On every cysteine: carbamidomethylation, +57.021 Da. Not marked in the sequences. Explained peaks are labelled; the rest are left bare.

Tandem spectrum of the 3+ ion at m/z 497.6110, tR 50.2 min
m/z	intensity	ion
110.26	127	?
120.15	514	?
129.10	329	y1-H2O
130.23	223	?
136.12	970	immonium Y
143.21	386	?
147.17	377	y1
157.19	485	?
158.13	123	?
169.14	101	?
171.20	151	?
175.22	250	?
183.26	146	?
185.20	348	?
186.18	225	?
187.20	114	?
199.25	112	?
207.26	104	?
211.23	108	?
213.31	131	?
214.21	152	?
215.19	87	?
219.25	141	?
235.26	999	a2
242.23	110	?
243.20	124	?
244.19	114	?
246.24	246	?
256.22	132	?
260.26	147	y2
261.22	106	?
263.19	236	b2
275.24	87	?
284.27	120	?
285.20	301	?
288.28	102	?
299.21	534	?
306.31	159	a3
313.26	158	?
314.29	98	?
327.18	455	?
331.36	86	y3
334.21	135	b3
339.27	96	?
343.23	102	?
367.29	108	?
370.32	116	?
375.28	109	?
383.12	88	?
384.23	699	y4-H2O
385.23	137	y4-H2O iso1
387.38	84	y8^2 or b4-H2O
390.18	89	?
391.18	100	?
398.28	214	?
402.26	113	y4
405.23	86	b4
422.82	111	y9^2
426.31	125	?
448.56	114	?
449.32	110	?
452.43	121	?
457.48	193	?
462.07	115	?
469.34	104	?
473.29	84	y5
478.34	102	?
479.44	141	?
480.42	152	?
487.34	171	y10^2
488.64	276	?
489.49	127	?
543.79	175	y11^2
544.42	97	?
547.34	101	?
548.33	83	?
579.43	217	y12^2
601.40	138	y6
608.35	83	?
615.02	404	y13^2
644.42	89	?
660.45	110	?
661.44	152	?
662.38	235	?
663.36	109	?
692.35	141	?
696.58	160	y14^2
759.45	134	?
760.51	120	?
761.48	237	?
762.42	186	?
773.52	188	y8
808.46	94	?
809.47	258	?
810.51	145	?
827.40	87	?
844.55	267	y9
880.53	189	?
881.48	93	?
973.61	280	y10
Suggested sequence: VYAAIEAGDKAAALK (secure)
Explained intensity: 36%
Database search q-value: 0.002
Measured neutral mass: 1489.811 Da
Order not fixed by the main ion series: G8-D9

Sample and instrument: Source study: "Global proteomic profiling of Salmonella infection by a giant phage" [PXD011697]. Protein digestion was performed with trypsin. Measurements were performed with Orbitrap Fusion Lumos as the instrument. Expect fragment mass errors of up to 0.5 m/z.